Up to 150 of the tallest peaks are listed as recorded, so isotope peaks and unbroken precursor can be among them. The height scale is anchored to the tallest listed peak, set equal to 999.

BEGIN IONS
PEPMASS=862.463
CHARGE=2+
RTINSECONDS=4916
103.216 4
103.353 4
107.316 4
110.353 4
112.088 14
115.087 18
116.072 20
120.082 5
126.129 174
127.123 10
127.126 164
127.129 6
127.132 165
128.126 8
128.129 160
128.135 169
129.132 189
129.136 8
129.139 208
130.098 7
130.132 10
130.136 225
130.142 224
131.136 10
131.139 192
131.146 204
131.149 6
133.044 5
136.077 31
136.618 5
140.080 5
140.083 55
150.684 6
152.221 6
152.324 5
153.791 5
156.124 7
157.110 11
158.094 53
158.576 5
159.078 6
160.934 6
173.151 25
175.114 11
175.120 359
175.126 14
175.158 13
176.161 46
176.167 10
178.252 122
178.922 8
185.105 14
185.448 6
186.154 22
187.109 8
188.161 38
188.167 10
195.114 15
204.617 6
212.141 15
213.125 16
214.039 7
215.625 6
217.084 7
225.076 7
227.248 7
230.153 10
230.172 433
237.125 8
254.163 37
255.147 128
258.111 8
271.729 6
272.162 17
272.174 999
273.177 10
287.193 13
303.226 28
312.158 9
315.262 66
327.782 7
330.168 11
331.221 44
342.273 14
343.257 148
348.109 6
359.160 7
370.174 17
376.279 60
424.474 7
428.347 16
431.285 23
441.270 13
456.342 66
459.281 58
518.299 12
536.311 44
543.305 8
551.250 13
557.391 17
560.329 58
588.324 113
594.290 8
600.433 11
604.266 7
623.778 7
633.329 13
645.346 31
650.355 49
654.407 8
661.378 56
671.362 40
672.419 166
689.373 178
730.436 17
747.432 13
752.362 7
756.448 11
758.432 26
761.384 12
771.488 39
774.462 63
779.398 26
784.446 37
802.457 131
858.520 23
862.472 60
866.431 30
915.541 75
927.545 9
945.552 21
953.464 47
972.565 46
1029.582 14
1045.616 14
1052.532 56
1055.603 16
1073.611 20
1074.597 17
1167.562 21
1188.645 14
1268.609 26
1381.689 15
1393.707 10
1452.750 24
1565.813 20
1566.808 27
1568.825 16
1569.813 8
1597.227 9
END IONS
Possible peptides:
1. [TMT6plex]-TQETLLGTYTDPR	0.99
Chemical formula: C72[13C]4H123N18[15N]O26
Calculated monoisotopic mass: 1722.8991 Da
Bonds covered: 10 of 12
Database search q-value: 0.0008
Protein match: HipA-like C-terminal domain-containing protein (Dhaf_4948, B8G0K5)
Position in protein: 69-81
Measured neutral mass: 1722.911 Da
Residues the ladder does not order: Y9-D11
Interpreted peaks: 272.174 = y2; 230.172 = whole tag; 175.120 = y1; 130.136 = reporter; 130.142 = reporter; 129.139 = reporter; 131.146 = reporter; 131.139 = reporter; 129.132 = reporter; 689.373 = b4; 126.129 = reporter; 128.135 = reporter; 127.132 = reporter; 127.126 = reporter; 128.129 = reporter; 802.457 = b5; 255.147 = y2-NH3; 588.324 = b3; 915.541 = b6; 774.462 = a5; 459.281 = b2; 560.329 = a3; 661.378 = a4; 158.094 = y1-NH3; 972.565 = b7; 331.221 = b1; 671.362 = b4-H2O; 784.446 = b5-H2O; 254.163 = y2-H2O; 136.077 = immonium Y; 303.226 = a1; 1452.750 = b11; 431.285 = a2; 1073.611 = b8; 370.174 = y3-NH3; 272.162 = int(LGT); 1055.603 = b8-H2O; 1045.616 = a8; 112.088 = immonium R-NH3; 441.270 = b2-H2O; 633.329 = y11++; 157.110 = y1-H2O; 1393.707 = y12; 131.136 = reporter; 130.132 = reporter; 127.123 = reporter; 273.177 = y2 isotope; 258.111 = int(QE); 128.126 = reporter; 129.136 = reporter; 752.362 = y6; 217.084 = int(TD); 359.160 = int(QET); 127.129 = reporter; 159.078 = int(GT); 131.149 = reporter
Looks chimeric with: [TMT6plex]-LLTDVSSENC[Carbamidomethyl]K[TMT6plex], 2+, precursor 862.48. Ions: 376.279 = y1; 456.342 = b2; 536.311 = y2; 557.391 = b3; 650.355 = y3; 672.419 = b4; 771.488 = b5; 779.398 = y4; 858.520 = b6; 866.431 = y5; 945.552 = b7; 953.464 = y6; 1052.532 = y7; 1074.597 = b8; 1167.562 = y8; 1188.645 = b9; 1268.609 = y9; 1381.689 = y10

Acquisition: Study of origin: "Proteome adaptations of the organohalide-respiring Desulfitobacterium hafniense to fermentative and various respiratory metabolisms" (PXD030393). Organism of origin: Desulfitobacterium hafniense DCB-2. The peptides result from digestion with trypsin. Mass spectrometer Orbitrap Fusion Lumos, fragmentation HCD.